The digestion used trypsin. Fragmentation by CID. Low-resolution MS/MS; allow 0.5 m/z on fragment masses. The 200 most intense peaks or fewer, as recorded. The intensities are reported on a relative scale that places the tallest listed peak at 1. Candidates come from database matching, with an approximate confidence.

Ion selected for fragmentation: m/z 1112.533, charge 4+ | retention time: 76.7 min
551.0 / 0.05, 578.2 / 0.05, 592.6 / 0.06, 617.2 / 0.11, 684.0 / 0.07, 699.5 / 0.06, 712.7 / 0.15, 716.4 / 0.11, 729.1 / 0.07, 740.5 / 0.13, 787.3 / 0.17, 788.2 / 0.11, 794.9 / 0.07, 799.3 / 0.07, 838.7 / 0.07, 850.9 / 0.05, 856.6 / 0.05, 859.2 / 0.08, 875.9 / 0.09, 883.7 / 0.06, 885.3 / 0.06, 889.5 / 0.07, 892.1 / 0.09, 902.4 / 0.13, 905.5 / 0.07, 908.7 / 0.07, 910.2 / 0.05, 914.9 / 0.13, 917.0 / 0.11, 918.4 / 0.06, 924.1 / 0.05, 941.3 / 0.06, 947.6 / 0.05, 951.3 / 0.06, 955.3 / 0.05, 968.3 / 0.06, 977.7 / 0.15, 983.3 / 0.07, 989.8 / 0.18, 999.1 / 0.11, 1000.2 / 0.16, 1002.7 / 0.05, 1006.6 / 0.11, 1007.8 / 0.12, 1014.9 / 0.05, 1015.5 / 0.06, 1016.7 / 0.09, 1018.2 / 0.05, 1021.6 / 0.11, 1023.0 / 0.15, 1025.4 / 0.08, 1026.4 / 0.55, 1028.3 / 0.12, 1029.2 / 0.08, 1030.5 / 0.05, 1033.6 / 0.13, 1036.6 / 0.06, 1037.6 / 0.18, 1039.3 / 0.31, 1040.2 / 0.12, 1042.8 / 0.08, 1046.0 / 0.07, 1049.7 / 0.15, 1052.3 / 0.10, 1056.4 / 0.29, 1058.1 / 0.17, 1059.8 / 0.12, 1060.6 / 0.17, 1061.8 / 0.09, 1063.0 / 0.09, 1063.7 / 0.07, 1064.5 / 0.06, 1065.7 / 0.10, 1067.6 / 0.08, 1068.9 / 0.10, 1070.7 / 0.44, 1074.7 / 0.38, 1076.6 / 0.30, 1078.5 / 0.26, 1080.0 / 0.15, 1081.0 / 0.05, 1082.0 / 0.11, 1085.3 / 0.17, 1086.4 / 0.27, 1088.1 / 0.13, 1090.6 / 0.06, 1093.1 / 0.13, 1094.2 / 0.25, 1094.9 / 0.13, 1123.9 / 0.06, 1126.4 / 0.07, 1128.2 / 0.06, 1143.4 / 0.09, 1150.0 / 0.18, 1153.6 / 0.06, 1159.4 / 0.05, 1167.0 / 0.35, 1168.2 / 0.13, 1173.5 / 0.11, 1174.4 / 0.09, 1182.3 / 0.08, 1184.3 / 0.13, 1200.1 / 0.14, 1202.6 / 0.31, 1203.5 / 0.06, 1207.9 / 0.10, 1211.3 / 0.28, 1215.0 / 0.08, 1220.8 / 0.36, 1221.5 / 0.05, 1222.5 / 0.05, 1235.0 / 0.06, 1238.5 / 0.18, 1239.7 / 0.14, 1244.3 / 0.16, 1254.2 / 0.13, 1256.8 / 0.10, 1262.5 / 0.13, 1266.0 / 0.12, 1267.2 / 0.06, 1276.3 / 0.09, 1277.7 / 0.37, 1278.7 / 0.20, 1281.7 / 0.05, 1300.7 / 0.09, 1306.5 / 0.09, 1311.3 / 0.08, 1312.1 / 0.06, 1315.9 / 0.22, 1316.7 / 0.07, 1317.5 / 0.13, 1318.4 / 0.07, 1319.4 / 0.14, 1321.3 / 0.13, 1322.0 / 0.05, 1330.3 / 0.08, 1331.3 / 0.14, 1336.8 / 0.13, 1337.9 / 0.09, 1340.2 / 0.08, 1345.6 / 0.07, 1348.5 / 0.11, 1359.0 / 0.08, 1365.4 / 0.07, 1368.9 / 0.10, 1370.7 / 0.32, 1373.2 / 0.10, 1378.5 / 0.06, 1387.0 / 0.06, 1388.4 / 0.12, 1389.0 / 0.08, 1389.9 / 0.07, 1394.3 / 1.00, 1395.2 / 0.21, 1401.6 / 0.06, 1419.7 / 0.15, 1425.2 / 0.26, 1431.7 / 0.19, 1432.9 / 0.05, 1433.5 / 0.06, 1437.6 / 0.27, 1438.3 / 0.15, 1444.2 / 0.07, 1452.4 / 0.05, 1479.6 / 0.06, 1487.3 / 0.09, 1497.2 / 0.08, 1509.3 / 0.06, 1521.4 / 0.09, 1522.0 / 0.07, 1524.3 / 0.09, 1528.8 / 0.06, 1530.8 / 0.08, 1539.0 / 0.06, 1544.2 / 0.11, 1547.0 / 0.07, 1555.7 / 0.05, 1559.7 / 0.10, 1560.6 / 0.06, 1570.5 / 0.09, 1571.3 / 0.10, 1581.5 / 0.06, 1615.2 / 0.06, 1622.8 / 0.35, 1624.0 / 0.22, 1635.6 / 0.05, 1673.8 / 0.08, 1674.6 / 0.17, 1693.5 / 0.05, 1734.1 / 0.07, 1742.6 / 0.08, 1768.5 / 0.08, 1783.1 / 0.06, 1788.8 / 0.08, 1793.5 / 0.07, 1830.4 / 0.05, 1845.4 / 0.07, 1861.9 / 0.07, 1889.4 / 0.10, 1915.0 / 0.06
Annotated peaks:
617.2	y5
716.4	y6 +V
787.3	y7 +A
902.4	y8 +D
1202.6	y10 +YH
1317.5	y11 +D
1559.7	y13 +EL
1673.8	y14 +N
1150.0	y20^2
1306.5	y23^2 +QIA
1370.7	y24^2 +E
1394.3	y37^3
1074.7	b19^2
1167.0	b21^2 +AI
1444.2	b26^2
1622.8	b29^2 +ELD
1830.4	b32^2 +YHD
1220.8	b32^3
1277.7	b34^3 +AV
1039.3	y9 or b18^2
788.2	y7 13C
1203.5	y10 13C
1318.4	y11 13C
1560.6	y13 13C
Proposed sequence: HEAFESDLAAHQDRVEQIAAIAQELNELDYHDAVNVNDR selected as M+1, 90%
Intensity explained: 22%; Measured neutral mass: 4446.103 Da (M+1 peak); Order not fixed by the main ion series: H1-E2, A3-V15, Q17-A19, A20-I21, A22-L25, E27-L28, Y30-H31, N35-R39